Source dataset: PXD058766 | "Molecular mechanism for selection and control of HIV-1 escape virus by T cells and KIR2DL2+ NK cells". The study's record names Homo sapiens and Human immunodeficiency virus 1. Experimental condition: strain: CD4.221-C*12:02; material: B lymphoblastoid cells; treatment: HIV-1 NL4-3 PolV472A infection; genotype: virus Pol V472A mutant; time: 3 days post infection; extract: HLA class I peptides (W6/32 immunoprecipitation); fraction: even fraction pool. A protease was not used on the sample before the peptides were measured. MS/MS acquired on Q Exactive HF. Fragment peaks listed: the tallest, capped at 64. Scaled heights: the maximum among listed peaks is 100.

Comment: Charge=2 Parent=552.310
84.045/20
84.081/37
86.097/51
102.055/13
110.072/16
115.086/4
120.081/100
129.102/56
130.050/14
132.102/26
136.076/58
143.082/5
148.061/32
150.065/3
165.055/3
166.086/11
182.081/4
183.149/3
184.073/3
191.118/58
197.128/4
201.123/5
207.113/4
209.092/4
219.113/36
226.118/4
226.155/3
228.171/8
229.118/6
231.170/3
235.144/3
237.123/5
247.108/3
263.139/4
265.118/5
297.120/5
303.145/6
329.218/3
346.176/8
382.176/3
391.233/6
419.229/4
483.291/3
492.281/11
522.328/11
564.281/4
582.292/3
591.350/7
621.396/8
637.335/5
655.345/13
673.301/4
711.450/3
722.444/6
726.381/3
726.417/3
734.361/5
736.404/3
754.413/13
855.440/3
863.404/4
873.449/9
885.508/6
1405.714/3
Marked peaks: 84.081 (imm(K-NH3)), 86.097 (imm(L/I)), 120.081 (imm(F)), 132.102 (y1), 136.076 (imm(Y)), 191.118 (a2), 201.123 (TV internal), 219.113 (b2), 228.171 (VK internal), 231.170 (y2), 235.144 (YV-CO internal), 237.123 (YT-CO internal), 247.108 (YT-H2O internal), 263.139 (YV internal), 265.118 (YT internal), 329.218 (TVK internal), 382.176 (b3), 391.233 (VKY internal), 492.281 (YTVK internal), 522.328 (y4), 564.281 (b5-H2O), 582.292 (b5), 621.396 (y5), 722.444 (y6), 855.440 (b7-H2O), 873.449 (b7), 885.508 (y7)
Peptide call: FAYTVKYVL (0.99)
Modified residues: none
Theoretical neutral mass: 1102.6063 Da
Source protein: Ubiquitin-conjugating enzyme E2 J2 (UBE2J2, Q8N2K1)
Protein's organism: Homo sapiens
Measured neutral mass: 1102.605 Da
Residues the ladder does not order: F1-A2, K6-Y7